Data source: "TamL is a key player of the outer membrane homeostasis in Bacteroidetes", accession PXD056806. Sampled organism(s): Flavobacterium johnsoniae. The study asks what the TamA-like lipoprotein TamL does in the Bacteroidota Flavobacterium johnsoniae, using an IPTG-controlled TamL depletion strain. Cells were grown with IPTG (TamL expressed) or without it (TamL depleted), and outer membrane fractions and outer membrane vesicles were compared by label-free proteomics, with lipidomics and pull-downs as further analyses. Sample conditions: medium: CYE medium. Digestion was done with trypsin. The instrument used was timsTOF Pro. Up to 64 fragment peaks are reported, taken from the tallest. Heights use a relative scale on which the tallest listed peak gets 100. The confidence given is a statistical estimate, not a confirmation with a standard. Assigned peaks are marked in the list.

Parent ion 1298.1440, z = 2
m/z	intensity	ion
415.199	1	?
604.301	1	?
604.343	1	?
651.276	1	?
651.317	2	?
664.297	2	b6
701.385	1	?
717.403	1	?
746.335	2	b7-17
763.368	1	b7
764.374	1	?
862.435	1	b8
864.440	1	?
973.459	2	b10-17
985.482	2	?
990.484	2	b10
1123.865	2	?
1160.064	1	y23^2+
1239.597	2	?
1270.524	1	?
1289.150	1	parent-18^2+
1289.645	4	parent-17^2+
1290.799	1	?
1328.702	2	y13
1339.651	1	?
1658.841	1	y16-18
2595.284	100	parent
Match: IYEGSNVVGAYNAGVGNNVNSQIQK
Match confidence: highly likely, 90%
Chemical formula: C111H175N33O39
Theoretical neutral mass: 2594.2725 Da
Share of listed intensity explained: 85%
Backbone bonds with an ion: 6 of 24